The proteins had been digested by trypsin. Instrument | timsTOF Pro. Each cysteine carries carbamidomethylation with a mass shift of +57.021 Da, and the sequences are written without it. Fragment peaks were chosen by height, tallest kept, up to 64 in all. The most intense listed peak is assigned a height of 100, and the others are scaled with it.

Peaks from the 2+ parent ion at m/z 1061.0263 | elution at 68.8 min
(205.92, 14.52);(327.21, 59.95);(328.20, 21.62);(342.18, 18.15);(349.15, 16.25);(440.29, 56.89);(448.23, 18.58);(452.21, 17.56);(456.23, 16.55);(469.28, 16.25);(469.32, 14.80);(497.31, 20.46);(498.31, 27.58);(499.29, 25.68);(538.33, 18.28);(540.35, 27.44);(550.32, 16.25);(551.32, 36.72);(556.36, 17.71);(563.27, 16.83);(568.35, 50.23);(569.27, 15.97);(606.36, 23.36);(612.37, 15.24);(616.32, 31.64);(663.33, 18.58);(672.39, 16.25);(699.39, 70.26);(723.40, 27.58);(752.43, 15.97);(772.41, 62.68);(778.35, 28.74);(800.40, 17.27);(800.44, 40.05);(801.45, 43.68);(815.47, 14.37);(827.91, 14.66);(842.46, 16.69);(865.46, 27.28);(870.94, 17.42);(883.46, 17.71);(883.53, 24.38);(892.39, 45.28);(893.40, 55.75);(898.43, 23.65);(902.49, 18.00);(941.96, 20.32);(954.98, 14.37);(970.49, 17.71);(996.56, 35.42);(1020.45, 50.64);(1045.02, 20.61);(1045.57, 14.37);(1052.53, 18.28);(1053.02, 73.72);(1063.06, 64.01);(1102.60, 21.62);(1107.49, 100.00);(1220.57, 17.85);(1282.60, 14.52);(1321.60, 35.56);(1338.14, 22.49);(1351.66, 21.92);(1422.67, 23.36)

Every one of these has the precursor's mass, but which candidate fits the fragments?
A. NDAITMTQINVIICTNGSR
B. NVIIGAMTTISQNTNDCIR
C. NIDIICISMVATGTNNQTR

B, NVIIGAMTTISQNTNDCIR.

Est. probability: 0.99
Peak identities: 1107.49 (y9), 699.39 (b7), 327.21 (b3), 440.29 (b4), 1020.45 (y8), 568.35 (b6), 892.39 (y7), 800.44 (b8), 551.32 (b6-NH3), 1321.60 (y11), 996.56 (b10-H2O), 778.35 (y6), 540.35 (a6), 1422.67 (y12), 497.31 (b5), 448.23 (y3), 1052.53 (parent-NH3(2+)), 1220.57 (y10), 883.46 (b9-H2O), 563.27 (y4), 469.32 (a5)